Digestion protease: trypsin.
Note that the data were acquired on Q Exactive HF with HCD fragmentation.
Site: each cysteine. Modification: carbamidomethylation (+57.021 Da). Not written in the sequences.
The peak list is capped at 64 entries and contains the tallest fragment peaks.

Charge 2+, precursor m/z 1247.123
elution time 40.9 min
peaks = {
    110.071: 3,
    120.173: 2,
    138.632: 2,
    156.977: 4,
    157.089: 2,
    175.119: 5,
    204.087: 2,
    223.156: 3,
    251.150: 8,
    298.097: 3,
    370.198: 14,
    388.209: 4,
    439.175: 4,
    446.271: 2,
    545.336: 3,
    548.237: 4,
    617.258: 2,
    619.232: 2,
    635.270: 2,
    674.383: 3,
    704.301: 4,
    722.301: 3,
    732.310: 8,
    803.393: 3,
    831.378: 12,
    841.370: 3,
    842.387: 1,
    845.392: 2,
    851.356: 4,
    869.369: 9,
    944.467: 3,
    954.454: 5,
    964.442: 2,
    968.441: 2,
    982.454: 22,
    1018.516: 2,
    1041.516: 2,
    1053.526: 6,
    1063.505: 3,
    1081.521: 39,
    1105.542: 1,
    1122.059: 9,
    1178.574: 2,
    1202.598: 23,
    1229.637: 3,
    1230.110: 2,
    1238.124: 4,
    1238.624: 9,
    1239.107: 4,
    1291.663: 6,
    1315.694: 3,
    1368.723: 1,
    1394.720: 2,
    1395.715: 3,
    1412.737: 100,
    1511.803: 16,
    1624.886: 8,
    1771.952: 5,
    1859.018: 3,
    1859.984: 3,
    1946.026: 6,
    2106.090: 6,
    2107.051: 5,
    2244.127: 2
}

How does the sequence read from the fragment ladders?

The uncharged mass of the precursor at m/z 1247.123 (2+) is 2492.231 Da.

In the y series, reading runs from the C-terminus and begins at water plus a proton (19.018):
y1 175.119: +156.101 = R
y? 446.271: +271.152 = a gap, left open
y? 545.336: +99.065 = V
y? 674.383: +129.047 = E
y? 1018.516: +344.133 = a gap, left open
y? 1105.542: +87.026 = S
y? 1202.598: +97.056 = P
y? 1315.694: +113.096 = L/I
y? 1412.737: +97.043 = P
y? 1511.803: +99.066 = V
y? 1624.886: +113.083 = L/I
y? 1771.952: +147.066 = F
y? 1946.026: +174.074 = a mass that would fit S + S
MH+ minus the last y ion: 547.21 = a gap, left open

b ions in order from the N-terminus, measured from a proton (1.007):
b2 251.150: +250.143 = possibly H + L/I
b3 388.209: +137.059 = H
b4 548.237: +160.028 = C(+57.02)
b5 635.270: +87.033 = S
b6 722.301: +87.031 = S
b7 869.369: +147.068 = F
b8 982.454: +113.085 = L/I
b9 1081.521: +99.067 = V
b10 1178.574: +97.053 = P
b11 1291.663: +113.089 = L/I

Sequence with mass gaps: [250.143]HCSSFLVPLPS[344.133]EV[271.152]R. Mass does not tell L from I, so L stands for either.

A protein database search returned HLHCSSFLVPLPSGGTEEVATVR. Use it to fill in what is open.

HL accounts for the 250.143 gap (calc. 250.143).
GGTE accounts for the 344.133 gap (calc. 344.133).
ATV accounts for the 271.152 gap (calc. 271.153).
Whole peptide: calculated 2492.248 Da, measured 2492.231.

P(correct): 0.99
Peak labels:
- 110.071: immonium H
- 175.119: y1
- 223.156: a2
- 251.150: b2
- 298.097: HC internal
- 370.198: b3-18
- 388.209: b3
- 446.271: y4
- 545.336: y5
- 548.237: b4
- 617.258: b5-18
- 635.270: b5
- 674.383: y6
- 704.301: b6-18
- 722.301: b6
- 841.370: a7
- 851.356: b7-18
- 869.369: b7
- 944.467: y9-17
- 954.454: a8
- 964.442: b8-18
- 982.454: b8
- 1018.516: y10
- 1053.526: y20(2+)
- 1063.505: b9-18
- 1081.521: b9
- 1105.542: y11
- 1122.059: y21(2+)
- 1178.574: b10
- 1202.598: y12
- 1238.124: parent-18(2+)
- 1238.624: parent-17(2+)
- 1291.663: b11
- 1315.694: y13
- 1394.720: y14-18
- 1395.715: y14-17
- 1412.737: y14
- 1511.803: y15
- 1624.886: y16
- 1771.952: y17
- 1946.026: y19